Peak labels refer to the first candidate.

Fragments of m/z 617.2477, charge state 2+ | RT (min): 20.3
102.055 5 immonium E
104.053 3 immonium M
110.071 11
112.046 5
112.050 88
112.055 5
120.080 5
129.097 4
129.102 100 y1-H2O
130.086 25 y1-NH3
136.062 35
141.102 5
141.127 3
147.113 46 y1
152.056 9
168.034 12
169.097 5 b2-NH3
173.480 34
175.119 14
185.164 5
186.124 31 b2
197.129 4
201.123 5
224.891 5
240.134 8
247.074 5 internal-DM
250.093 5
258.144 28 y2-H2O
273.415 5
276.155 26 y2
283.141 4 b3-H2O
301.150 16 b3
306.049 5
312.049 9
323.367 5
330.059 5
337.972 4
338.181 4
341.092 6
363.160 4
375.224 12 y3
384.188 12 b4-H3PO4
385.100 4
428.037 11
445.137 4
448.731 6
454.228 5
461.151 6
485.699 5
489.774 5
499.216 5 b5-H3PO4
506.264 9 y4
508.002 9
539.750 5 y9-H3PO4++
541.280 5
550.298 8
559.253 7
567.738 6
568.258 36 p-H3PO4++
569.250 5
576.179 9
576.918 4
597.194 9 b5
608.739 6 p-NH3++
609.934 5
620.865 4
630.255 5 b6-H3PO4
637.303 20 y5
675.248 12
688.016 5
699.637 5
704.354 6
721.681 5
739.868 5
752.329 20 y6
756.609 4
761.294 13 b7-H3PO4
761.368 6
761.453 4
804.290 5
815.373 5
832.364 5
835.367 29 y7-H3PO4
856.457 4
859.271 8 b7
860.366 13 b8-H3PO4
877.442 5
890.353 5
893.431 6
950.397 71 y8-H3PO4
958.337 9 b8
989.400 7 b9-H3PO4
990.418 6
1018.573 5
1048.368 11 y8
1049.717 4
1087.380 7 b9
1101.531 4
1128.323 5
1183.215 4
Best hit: GKDT(ph)DMMVEK
Posterior probability: 0.99
Other contenders: nothing close
Mods: phosphorylation on T4
Theoretical neutral mass: 1232.4818 Da
Precursor error: -0.8 ppm
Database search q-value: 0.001
Source protein: DNA-directed RNA polymerase subunit alpha (rpoA, T0D886)
Protein positions: 229-238
Taxon: Alicyclobacillus acidoterrestris
Observed mass: 1232.481 Da
Residues the ladder does not order: G1-K2

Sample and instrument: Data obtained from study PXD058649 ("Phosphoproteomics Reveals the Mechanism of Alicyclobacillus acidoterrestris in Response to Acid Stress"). Sample species: Alicyclobacillus acidoterrestris. Experimental condition: material: cells; medium: AAM medium. Proteins were cut into peptides with trypsin. Spectra were acquired by HCD fragmentation; the instrument was Q Exactive HF.